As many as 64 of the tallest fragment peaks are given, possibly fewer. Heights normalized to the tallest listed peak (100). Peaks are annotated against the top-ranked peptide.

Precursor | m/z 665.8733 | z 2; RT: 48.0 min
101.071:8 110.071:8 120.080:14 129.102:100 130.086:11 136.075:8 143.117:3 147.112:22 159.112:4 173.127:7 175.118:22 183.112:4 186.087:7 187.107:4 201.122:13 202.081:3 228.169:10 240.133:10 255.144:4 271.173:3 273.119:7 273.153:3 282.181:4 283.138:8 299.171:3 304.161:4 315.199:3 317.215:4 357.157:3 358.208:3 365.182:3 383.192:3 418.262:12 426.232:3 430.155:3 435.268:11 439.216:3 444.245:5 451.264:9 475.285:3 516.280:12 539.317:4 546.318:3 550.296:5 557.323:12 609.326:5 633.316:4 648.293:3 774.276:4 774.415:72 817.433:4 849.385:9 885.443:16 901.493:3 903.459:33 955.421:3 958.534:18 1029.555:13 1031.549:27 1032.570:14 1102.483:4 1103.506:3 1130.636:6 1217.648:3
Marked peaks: 101.071 is imm(Q); 129.102 is y1-H2O+; 130.086 is y1-NH3+; 147.112 is y1+; 159.112 is internal-SV-CO; 173.127 is a2+; 183.112 is b2-H2O+; 187.107 is internal-SV; 201.122 is b2+; 228.169 is internal-VK; 282.181 is b3-H2O+; 315.199 is internal-SVK; 317.215 is y3+; 357.157 is internal-PMQ; 418.262 is y4+; 444.245 is internal-SVKE; 516.280 is y9++; 539.317 is b5-H2O+; 546.318 is y5+; 557.323 is b5+; 609.326 is y11++; 774.415 is y7+; 885.443 is y8-H2O+; 903.459 is y8+; 1031.549 is y9+; 1130.636 is y10+; 1217.648 is y11+
Match: ISVKEPMQTGIK - 99%
PTMs: none | Calculated mass: 1329.7326 Da | Intensity explained: 63% | Bond coverage: 9 of 11 | Order not shown by the fragments: P6-M7, G10-I11

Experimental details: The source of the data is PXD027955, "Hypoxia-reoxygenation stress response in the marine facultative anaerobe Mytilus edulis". The sample material stems from Mytilus edulis. Experimental condition: material: digestive gland mitochondria; extract: phosphoprotein enrichment; treatment: hypoxia-reoxygenation (10 min anoxia, 15 min reoxygenation). Peptides were generated by digestion with trypsin. Spectra from Q Exactive.